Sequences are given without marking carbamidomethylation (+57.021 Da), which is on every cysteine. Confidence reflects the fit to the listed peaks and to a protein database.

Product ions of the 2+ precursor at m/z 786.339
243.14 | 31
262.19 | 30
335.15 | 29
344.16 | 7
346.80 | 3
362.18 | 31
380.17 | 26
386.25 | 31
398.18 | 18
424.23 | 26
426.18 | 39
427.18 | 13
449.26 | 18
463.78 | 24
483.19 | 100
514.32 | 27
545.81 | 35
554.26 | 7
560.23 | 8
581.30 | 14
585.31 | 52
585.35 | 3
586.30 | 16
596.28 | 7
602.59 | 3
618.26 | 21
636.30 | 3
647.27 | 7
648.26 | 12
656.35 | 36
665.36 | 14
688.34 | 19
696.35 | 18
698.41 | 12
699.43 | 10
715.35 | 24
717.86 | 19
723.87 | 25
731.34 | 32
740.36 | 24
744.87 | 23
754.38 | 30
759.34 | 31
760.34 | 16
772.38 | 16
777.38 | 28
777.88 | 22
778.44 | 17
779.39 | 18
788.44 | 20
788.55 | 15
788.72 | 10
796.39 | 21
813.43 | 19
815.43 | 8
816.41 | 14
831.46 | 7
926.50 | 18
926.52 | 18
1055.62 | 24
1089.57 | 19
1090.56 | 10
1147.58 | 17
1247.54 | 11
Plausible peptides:
- M(ox)DYGYIDIHADSR, confident
Modifications: oxidation on M1; Calculated monoisotopic mass: 1570.6722 Da; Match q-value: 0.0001; Taxon: Saccharomyces cerevisiae; Measured neutral mass: 1570.663 Da
Peak annotations:
262.19	y(2)
398.18	a(3)
426.18	b(3)
427.18	b(3) 13C
463.78	y(8) 2+
483.19	b(4)
585.31	y(5)
618.26	a(5)
698.41	y(6)
759.34	b(6)
760.34	b(6) 13C
777.38	prec-H2O 2+
796.39	y(7)-NH3
813.43	y(7)
926.52	y(8)
1089.57	y(9)
1090.56	y(9) 13C

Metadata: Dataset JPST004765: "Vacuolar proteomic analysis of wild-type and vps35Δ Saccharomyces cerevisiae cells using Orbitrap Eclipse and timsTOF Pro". The origin of the sample is Saccharomyces cerevisiae. Conditions of this sample: strain: BY4741; material: isolated vacuoles; genotype: vps35 deletion; time: stationary phase. The proteins were cleaved with trypsin. Fragment tolerance: 0.5 m/z.